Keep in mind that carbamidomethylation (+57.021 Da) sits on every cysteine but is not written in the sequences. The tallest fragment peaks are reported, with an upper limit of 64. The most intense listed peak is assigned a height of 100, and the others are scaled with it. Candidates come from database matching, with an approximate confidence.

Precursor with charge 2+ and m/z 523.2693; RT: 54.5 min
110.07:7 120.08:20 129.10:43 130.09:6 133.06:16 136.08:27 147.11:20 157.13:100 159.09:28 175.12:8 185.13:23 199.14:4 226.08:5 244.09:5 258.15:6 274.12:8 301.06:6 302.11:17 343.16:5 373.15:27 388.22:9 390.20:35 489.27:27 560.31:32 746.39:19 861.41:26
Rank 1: ALDWAVNEK 0.99
Elemental formula: C47H72N12O15 | Theoretical neutral mass: 1044.5240 Da | Error: +0.0 ppm | Intensity explained: 82% | Bonds covered: 6 of 8 | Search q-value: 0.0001 | Organism: Solanum lycopersicum | Stretches of unproven order: A1-L2, N7-E8
Assignments:
110.07 7 ?
120.08 20 ?
129.10 43 y1-H2O
130.09 6 y1-NH3
133.06 16 ?
136.08 27 ?
147.11 20 y1
157.13 100 a2
159.09 28 immonium W
175.12 8 ?
185.13 23 b2
199.14 4 ?
226.08 5 NE-H2O internal
244.09 5 NE internal
258.15 6 y2-H2O
274.12 8 DW-CO internal
301.06 6 ?
302.11 17 DW internal
343.16 5 VNE internal
373.15 27 DWA internal
388.22 9 ?
390.20 35 y3
489.27 27 y4
560.31 32 y5
746.39 19 y6
861.41 26 y7

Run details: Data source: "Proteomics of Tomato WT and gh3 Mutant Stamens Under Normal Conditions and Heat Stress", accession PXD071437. The sample was sourced from Solanum lycopersicum. Recorded for this sample: strain: Micro-Tom; material: stamens from 10 mm floral buds. The proteins had been digested by trypsin. Source instrument: Q Exactive.